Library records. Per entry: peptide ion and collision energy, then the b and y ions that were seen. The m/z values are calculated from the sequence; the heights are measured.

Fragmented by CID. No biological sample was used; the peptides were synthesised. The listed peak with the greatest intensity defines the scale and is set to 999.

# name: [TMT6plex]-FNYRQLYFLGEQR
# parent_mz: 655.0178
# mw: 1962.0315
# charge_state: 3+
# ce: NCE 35
303.178; 230 y_2
377.239; 50 b_1
405.727; 100 b_4^2
432.220; 10 y_3
469.756; 40 b_5^2
489.242; 110 y_4
491.282; 70 b_2
513.274; 20 y_8^2
526.298; 40 b_6^2
577.304; 20 y_9^2
602.326; 120 y_5
607.830; 130 b_7^2
681.364; 190 b_8^2
736.886; 50 y_11^2
737.906; 190 b_9^2
749.394; 100 y_6
766.417; 180 b_10^2
793.907; 80 y_12^2
810.446; 20 b_4
830.938; 999 b_11^2
894.967; 200 b_12^2
912.457; 70 y_7
1025.542; 30 y_8
1153.600; 60 y_9

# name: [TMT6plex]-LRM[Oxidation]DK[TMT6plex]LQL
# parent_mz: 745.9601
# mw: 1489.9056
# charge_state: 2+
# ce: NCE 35
616.383; 166 b_6^2
680.413; 999 b_7^2
730.502; 999 y_4
761.418; 500 b_4

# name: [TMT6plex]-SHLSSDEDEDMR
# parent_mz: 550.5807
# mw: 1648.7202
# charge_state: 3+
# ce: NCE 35
306.159; 749 y_2
327.692; 250 b_4^2
428.722; 250 b_6^2
454.261; 375 b_2
493.243; 125 b_7^2
542.198; 500 y_9^2
567.345; 125 b_3
654.377; 125 b_4
665.256; 250 y_5
672.791; 999 b_10^2
996.357; 125 y_8

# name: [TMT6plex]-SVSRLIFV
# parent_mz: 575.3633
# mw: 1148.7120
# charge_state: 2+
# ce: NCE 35
265.155; 280 y_2
317.202; 140 b_1
330.206; 509 b_4^2
378.239; 250 y_3
386.748; 240 b_5^2
416.271; 150 b_2
417.266; 50 y_7^2
443.290; 719 b_6^2
491.323; 30 y_4
503.303; 829 b_3
516.824; 999 b_7^2
647.424; 40 y_5
659.404; 70 b_4
734.456; 160 y_6
772.488; 30 b_5
833.524; 190 y_7
885.572; 150 b_6
1032.640; 30 b_7

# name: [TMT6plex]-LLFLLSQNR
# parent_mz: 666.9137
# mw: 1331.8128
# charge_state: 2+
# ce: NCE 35
289.162; 30 y_2
343.254; 559 b_1
365.714; 30 y_6^2
417.220; 70 y_3
456.338; 519 b_2
495.790; 20 y_8^2
504.252; 310 y_4
603.407; 559 b_3
617.337; 539 y_5
716.491; 619 b_4
730.421; 340 y_6
829.575; 609 b_5
877.489; 809 y_7
916.607; 200 b_6
990.573; 999 y_8
1044.666; 80 b_7
1158.708; 150 b_8

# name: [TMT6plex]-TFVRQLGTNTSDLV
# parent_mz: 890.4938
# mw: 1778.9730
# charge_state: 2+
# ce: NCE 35
478.286; 10 b_2
577.355; 10 b_3
623.859; 30 b_9^2
674.383; 30 b_10^2
717.899; 30 b_11^2
733.456; 20 b_4
749.368; 10 y_7
775.412; 999 b_12^2
831.954; 300 b_13^2
861.514; 20 b_5
974.598; 40 b_6
1031.620; 10 b_7
1203.633; 10 y_11
1246.711; 10 b_9
1449.770; 10 y_13

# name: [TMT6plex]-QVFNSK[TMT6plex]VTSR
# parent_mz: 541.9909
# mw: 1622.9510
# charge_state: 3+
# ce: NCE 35
175.119; 182 y_1
262.151; 61 y_2
358.229; 333 b_1
363.199; 61 y_3
410.266; 30 y_5^2
453.782; 121 y_6^2
457.297; 394 b_2
462.267; 91 y_4
510.804; 121 y_7^2
581.853; 818 b_6^2
584.338; 333 y_8^2
604.366; 121 b_3
631.387; 515 b_7^2
633.872; 696 y_9^2
681.911; 545 b_8^2
718.409; 121 b_4
725.427; 999 b_9^2
805.441; 61 b_5
906.557; 30 y_6

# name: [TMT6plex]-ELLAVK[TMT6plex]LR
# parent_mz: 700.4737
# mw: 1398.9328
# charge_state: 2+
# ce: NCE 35
288.203; 120 y_2
359.213; 959 b_1
372.768; 20 y_4^2
408.287; 30 y_5^2
464.829; 70 y_6^2
472.297; 839 b_2
521.371; 949 y_7^2
556.876; 679 b_6^2
585.381; 999 b_3
613.418; 679 b_7^2
645.461; 370 y_3
656.418; 669 b_4
744.529; 430 y_4
755.486; 370 b_5
815.566; 959 y_5
928.651; 919 y_6
1041.735; 959 y_7
1112.744; 300 b_6
1225.828; 599 b_7

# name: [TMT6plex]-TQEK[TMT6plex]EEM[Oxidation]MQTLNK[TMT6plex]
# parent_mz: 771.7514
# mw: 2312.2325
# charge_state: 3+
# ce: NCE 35
376.276; 250 y_1
473.292; 250 b_4^2
490.319; 500 y_2
537.813; 250 b_5^2
588.319; 500 b_3
602.335; 999 b_6^2
603.403; 749 y_3
675.852; 250 b_7^2
704.450; 749 y_4
805.402; 749 b_9^2
832.509; 250 y_5
855.926; 250 b_10^2
863.468; 250 y_10^2
912.468; 250 b_11^2

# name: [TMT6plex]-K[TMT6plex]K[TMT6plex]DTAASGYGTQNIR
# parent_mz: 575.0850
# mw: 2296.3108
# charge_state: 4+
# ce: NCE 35
175.119; 40 y_1
265.656; 20 y_4^2
288.203; 30 y_2
315.567; 10 b_2^3
316.180; 10 y_5^2
344.690; 30 y_6^2
353.909; 999 b_3^3
387.592; 120 b_4^3
402.246; 210 y_3
411.271; 240 b_5^3
426.222; 40 y_7^2
434.950; 310 b_6^3
454.733; 70 y_8^2
463.960; 290 b_7^3
472.847; 60 b_2^2
482.968; 539 b_8^3
498.249; 20 y_9^2
530.305; 360 y_4
533.767; 40 y_10^2
537.322; 430 b_9^3
556.329; 440 b_10^3
569.286; 100 y_11^2
580.884; 60 b_4^2
587.428; 20 b_1
590.012; 110 b_11^3
616.403; 110 b_5^2
631.352; 140 y_5
632.698; 110 b_12^3
651.921; 190 b_6^2
670.712; 140 b_13^3
677.323; 20 y_13^2
688.374; 490 y_6
695.437; 150 b_7^2
708.407; 90 b_14^3
723.948; 500 b_8^2
805.479; 200 b_9^2
833.990; 100 b_10^2
851.437; 80 y_7
855.952; 30 y_14^2
884.514; 40 b_11^2
908.458; 80 y_8
948.543; 20 b_12^2
995.490; 80 y_9
1005.565; 30 b_13^2
1066.528; 10 y_10
1137.565; 20 y_11
1238.612; 90 y_12

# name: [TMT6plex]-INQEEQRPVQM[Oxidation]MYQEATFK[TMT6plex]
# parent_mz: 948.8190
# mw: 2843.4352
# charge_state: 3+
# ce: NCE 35
376.276; 500 y_1
523.344; 250 y_2
564.304; 250 b_7^2
624.392; 500 y_3
714.398; 500 b_4
843.441; 999 b_5
1066.029; 250 y_15^2
1111.033; 250 b_16^2
1115.593; 250 y_7
1251.601; 500 y_18^2

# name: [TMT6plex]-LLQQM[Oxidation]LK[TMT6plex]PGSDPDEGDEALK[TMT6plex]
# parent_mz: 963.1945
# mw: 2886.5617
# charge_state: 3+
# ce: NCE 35
343.254; 51 b_1
376.276; 68 y_1
456.338; 51 b_2
489.360; 51 y_2
560.397; 68 y_3
584.397; 51 b_3
601.809; 17 y_9^2
665.420; 237 b_7^2
689.440; 220 y_4
712.456; 51 b_4
779.875; 102 y_13^2
785.973; 34 b_10^2
804.466; 17 y_5
843.487; 880 b_11^2
859.491; 34 b_5
861.488; 119 y_6
949.526; 34 b_13^2
972.575; 68 b_6
990.531; 237 y_7
1014.048; 34 b_14^2
1015.046; 68 y_15^2
1088.564; 34 y_16^2
1100.072; 169 b_16^2
1164.593; 51 b_17^2
1202.610; 999 y_9
1216.623; 17 y_18^2
1256.654; 51 b_19^2
1273.165; 68 y_19^2
1317.637; 17 y_10
1329.833; 102 b_7
1558.743; 186 y_13

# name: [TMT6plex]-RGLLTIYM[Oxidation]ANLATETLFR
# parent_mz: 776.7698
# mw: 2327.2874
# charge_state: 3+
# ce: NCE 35
322.187; 64 y_2
385.758; 64 b_5^2
386.271; 32 b_1
435.271; 32 y_3
442.300; 226 b_6^2
523.832; 290 b_7^2
536.319; 193 y_4
556.377; 32 b_3
597.349; 387 b_8^2
632.868; 290 b_9^2
641.827; 161 y_11^2
665.362; 193 y_5
669.461; 64 b_4
689.889; 935 b_10^2
723.358; 226 y_12^2
746.431; 999 b_11^2
766.409; 483 y_6
781.950; 64 b_12^2
830.424; 64 y_14^2
832.474; 64 b_13^2
837.446; 838 y_7
883.593; 161 b_6
886.966; 64 y_15^2
896.995; 161 b_14^2
943.508; 32 y_16^2
947.519; 97 b_15^2
950.531; 354 y_8
1004.061; 97 b_16^2
1046.656; 161 b_7
1064.573; 290 y_9
1077.595; 193 b_17^2
1135.611; 226 y_10
1193.691; 32 b_8
1264.729; 32 b_9
1282.646; 64 y_11